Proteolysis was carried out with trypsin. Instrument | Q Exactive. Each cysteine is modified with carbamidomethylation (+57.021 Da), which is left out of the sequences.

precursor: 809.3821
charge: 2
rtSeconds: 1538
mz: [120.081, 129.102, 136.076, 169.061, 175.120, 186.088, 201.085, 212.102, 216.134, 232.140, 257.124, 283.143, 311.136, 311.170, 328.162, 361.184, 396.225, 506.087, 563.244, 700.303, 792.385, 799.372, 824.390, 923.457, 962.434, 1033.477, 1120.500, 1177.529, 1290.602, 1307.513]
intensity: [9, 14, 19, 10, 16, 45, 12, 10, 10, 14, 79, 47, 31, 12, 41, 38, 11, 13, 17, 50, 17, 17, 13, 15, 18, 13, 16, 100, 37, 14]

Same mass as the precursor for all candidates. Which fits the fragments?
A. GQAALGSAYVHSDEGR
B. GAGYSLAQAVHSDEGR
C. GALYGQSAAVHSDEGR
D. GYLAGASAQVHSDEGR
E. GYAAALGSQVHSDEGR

A, that is, GQAALGSAYVHSDEGR.

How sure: 99%
Fragment matches:
* 136.076 = Imm-Y
* 169.061 = b2-NH3
* 175.120 = y1
* 186.088 = b2
* 232.140 = y2
* 257.124 = b3
* 311.136 = b4-NH3
* 328.162 = b4
* 361.184 = y3
* 563.244 = y5
* 700.303 = y6
* 799.372 = y7
* 962.434 = y8
* 1033.477 = y9
* 1120.500 = y10
* 1177.529 = y11
* 1290.602 = y12